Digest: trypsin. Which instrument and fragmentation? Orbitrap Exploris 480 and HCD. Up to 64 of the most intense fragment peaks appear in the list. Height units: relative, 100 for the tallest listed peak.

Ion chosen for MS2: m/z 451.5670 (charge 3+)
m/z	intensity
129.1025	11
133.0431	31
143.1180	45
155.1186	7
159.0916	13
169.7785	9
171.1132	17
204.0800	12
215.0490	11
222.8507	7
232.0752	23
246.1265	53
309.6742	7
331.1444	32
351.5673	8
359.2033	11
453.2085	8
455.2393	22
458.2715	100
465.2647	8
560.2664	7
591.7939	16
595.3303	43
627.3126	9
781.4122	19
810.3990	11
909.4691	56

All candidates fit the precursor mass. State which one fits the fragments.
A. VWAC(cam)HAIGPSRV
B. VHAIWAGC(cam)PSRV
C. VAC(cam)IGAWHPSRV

Best fit: C
Matches among the b and y ions: 2 for A, 2 for B and 9 for C.

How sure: 0.99
Explained peaks: 133.0431 imm(C(cam)); 143.1180 a2; 159.0916 imm(W); 171.1132 b2; 204.0800 internal AC(cam)-CO; 232.0752 internal AC(cam); 331.1444 b3; 455.2393 y8^2; 458.2715 y4; 591.7939 y10^2; 595.3303 y5; 627.3126 y11^2; 781.4122 y6; 909.4691 y8